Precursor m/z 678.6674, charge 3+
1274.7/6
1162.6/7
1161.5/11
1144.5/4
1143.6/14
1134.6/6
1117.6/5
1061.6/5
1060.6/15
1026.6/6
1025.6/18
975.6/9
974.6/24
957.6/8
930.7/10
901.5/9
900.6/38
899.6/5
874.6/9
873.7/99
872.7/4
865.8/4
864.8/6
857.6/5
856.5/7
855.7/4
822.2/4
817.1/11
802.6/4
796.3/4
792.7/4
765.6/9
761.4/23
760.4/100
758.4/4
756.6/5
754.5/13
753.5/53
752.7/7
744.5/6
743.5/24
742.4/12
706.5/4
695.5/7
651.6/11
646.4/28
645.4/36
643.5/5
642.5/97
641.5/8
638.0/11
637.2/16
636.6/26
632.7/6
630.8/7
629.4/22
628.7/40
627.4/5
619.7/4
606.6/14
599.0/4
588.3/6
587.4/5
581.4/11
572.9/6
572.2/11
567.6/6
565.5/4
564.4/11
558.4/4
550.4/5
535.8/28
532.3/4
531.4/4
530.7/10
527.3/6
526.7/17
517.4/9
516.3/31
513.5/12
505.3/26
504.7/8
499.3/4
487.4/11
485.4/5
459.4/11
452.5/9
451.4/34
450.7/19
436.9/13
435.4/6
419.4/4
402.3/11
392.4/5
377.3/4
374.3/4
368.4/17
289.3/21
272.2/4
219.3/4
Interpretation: [iTRAQ8plex]-SITM[Oxidation]FC[Carbamidomethyl]TLDENLNR
Confidence in the match: 99%
Calculated monoisotopic mass: 2032.9865 Da | Precursor mass error: -3.0 ppm | Matched intensity: 52% | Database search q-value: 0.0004 | Stretches of unproven order: none
Peak identities:
- y6, 760.4
- b12²⁺, 873.7
- b4, 753.5
- b5, 900.6
- y5, 645.4
- y4, 516.3
- b2, 505.3
- y8, 974.6
- y6-NH3, 743.5
- y6 M+1, 761.4
- y2, 289.3
- b6, 1060.6
- b3, 606.6
- b4 M+1, 754.5
- y6-H2O, 742.4
- y3, 402.3
- b7, 1161.5
- b11²⁺, 817.1
- b2-H2O, 487.4
- b7²⁺, 581.4
- b13²⁺, 930.7
- y12²⁺, 765.6
- y4 M+1, 517.4
- b5 M+1, 901.5
- y8 M+1, 975.6
- y10²⁺, 641.5
- y7-NH3, 856.5
- b7 M+1, 1162.6
- b9²⁺, 695.5
- y9, 1134.6
- y6-NH3 M+1, 744.5
- b8, 1274.7
- b1, 392.4
- y5-H2O, 627.4
- y7-NH3 M+1, 857.6
- y9-NH3, 1117.6
- b6 M+1, 1061.6
- y13²⁺, 822.2
- y4-NH3, 499.3
- y2-NH3, 272.2

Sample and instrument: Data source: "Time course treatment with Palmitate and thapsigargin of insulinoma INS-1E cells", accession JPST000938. This one is from Rattus rattus. The sample: material: INS-1E insulinoma cells; strain: INS-1E. The peptides come from proteins digested with trypsin. Fragmentation: CID; instrument: LTQ Orbitrap Velos. Low-resolution MS/MS; allow 0.5 m/z on fragment masses.